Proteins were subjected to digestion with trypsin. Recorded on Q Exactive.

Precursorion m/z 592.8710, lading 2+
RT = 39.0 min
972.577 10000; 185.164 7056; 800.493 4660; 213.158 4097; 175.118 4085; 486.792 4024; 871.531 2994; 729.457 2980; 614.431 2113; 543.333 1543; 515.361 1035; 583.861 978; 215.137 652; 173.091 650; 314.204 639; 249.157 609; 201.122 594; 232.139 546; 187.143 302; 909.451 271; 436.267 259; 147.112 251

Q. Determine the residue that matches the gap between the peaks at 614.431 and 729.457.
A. Observed difference: 115.026. Matching residue: aspartate (D). Residue mass: 115.027.

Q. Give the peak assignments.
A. y1 +R (175.118); y4 +VLK (515.361); y5 +V (614.431); y6 +D (729.457); y7 +A (800.493); y8 +A (871.531); y8++ (436.267); y9 +T (972.577); y9++ (486.792); y10++ +L (543.333); b2 +VL (213.158); b3 +T (314.204); a2 (185.164); precursor-H2O++ (583.861); int. TA (173.091); int. LT-CO (187.143); int. LT (215.137)

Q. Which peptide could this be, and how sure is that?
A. VLTAADVVLKR 99%